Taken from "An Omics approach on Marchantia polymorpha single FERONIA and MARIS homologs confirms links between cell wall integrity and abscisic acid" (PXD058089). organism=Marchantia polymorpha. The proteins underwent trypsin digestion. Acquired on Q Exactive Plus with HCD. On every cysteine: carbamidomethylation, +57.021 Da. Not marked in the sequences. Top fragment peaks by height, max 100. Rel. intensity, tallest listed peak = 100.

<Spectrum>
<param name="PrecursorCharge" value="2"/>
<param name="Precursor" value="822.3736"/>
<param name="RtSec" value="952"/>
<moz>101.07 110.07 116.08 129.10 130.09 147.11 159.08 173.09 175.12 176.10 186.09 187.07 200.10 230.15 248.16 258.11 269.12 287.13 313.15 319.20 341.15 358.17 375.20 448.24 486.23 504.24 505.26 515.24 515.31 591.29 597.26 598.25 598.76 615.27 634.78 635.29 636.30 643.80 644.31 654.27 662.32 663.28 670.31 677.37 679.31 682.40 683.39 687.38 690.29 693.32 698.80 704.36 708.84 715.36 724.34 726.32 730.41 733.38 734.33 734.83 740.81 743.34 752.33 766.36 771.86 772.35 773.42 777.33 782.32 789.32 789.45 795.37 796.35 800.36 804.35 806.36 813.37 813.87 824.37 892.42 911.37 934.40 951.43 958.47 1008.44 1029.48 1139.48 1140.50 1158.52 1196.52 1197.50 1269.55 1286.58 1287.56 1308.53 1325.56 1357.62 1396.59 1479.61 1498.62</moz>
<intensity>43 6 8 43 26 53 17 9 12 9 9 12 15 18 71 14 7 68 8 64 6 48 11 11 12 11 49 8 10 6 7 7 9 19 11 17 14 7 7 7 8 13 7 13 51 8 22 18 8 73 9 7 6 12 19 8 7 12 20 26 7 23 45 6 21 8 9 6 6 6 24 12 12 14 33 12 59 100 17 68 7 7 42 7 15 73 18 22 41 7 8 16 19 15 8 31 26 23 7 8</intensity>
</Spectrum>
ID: TGQAQEHAQGMGEATK [99%]
Modifications: none; Formula: C65H106N22O26S; Precursor error: -2.6 ppm; Cleavages seen: 14 of 15; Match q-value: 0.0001; From protein: Uncharacterized protein (AXG93_4242s1130, A0A176VWW7); Protein positions: 30-45; Precursor neutral mass: 1642.733 Da
What each peak is: 101.07 (imm Q) | 110.07 (imm H) | 129.10 (y(1)-H2O+) | 130.09 (y(1)-NH3+) | 147.11 (y(1)+) | 159.08 (b(2)+) | 173.09 (int. AT) | 186.09 (int. GQ) | 187.07 (int. GE) | 200.10 (int. QA) | 230.15 (y(2)-H2O+) | 248.16 (y(2)+) | 258.11 (int. QE) | 269.12 (b(3)-H2O+) | 287.13 (b(3)+) | 319.20 (y(3)+) | 341.15 (b(4)-NH3+) | 358.17 (b(4)+) | 448.24 (y(4)+) | 486.23 (b(5)+) | 505.26 (y(5)+) | 515.24 (y(10)++) | 597.26 (b(6)-H2O+) | 598.25 (b(6)-NH3+) | 598.76 (b(12)++) | 615.27 (b(6)+) | 634.78 (y(12)-H2O++) | 635.29 (y(12)-NH3++) | 636.30 (y(6)+) | 643.80 (y(12)++) | 654.27 (b(13)-H2O++) | 663.28 (b(13)++) | 670.31 (y(13)-H2O++) | 679.31 (y(13)++) | 690.29 (b(14)-NH3++) | 693.32 (y(7)+) | 698.80 (b(14)++) | 724.34 (a(7)+) | 734.33 (b(7)-H2O+) | 734.83 (y(14)-NH3++) | 740.81 (b(15)-NH3++) | 743.34 (y(14)++) | 752.33 (b(7)+) | 771.86 (y(15)++) | 804.35 (y(8)-NH3+) | 813.37 (parent-H2O++) | 813.87 (parent-NH3++) | 892.42 (y(9)+) | 934.40 (b(9)-NH3+) | 951.43 (b(9)+) | 1008.44 (b(10)+) | 1029.48 (y(10)+) | 1139.48 (b(11)+) | 1140.50 (y(11)-H2O+) | 1158.52 (y(11)+) | 1196.52 (b(12)+) | 1269.55 (y(12)-NH3+) | 1286.58 (y(12)+) | 1308.53 (b(13)-NH3+) | 1325.56 (b(13)+) | 1357.62 (y(13)+) | 1396.59 (b(14)+) | 1479.61 (b(15)-H2O+)